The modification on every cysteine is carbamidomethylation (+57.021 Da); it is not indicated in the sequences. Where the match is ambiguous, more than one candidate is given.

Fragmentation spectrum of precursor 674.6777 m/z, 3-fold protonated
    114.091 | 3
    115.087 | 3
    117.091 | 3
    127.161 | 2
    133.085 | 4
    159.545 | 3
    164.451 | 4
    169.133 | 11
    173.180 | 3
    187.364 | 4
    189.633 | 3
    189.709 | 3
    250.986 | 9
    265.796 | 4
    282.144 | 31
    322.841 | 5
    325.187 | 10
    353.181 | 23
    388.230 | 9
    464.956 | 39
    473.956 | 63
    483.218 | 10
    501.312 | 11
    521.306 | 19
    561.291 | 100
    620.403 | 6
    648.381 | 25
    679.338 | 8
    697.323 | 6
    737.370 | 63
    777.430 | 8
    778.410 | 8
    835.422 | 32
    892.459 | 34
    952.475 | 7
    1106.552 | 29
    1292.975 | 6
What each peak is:
m/z 388.230: y(3) +NVR
m/z 501.312: y(4) +I
m/z 648.381: y(5) +F
m/z 777.430: y(6) +E
m/z 892.459: y(7) +D
m/z 1106.552: y(9) +DV
m/z 737.370: y(13)++
m/z 835.422: y(15)++ +PV
m/z 282.144: b(3) +[-17.0265]-QGL
m/z 353.181: b(4) +A
m/z 325.187: a(4)
m/z 483.218: internal-PNGVD
Call: [-17.0265]-QGLAPVPNGVDVDEFINVR, almost certain
Modified residues: cyclisation to pyroglutamate on the N-terminus
Monoisotopic mass: 2021.0218 Da
Intensity explained: 47%
From protein: Cadherin-8 (CDH8, P55286)
Protein's organism: Homo sapiens
Observed mass: 2021.011 Da

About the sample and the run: This sample is of Homo sapiens origin. Protein cleavage by trypsin. The fragmentation method was HCD.